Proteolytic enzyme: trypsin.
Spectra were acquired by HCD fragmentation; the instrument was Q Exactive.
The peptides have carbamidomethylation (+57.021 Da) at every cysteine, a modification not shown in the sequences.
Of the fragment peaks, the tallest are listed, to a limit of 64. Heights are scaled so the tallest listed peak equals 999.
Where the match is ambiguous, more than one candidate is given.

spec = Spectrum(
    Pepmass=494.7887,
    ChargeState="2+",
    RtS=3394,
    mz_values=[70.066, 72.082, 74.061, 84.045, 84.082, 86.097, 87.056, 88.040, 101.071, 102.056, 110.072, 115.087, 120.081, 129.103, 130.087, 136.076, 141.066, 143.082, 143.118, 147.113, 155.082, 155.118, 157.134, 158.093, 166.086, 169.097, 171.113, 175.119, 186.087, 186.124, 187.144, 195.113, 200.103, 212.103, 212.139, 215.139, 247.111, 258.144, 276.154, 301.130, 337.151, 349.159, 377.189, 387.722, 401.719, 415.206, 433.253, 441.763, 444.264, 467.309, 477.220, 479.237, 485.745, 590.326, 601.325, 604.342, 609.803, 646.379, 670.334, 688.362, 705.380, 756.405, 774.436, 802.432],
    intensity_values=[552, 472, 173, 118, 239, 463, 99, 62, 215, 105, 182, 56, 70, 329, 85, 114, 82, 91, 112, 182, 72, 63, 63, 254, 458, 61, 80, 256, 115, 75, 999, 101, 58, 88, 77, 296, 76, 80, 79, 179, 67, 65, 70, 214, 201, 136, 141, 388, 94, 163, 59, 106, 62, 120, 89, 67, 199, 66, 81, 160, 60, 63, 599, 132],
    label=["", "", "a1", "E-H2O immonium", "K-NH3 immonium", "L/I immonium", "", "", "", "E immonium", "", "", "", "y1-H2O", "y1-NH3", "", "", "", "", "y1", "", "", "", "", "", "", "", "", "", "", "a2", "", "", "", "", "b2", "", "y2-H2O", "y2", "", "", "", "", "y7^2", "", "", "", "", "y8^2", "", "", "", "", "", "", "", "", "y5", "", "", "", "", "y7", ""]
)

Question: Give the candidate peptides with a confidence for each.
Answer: TLGALKEEK, 99%

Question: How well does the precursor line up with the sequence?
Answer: Calculated m/z: 494.7873; error: +2.8 ppm.

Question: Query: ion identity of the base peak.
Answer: The ion at m/z 187.144 is a2, corresponding to the first 2 residues (TL), charge 1+, minus CO.

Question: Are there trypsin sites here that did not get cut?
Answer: missed=1; after K6.

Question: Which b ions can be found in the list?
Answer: b2.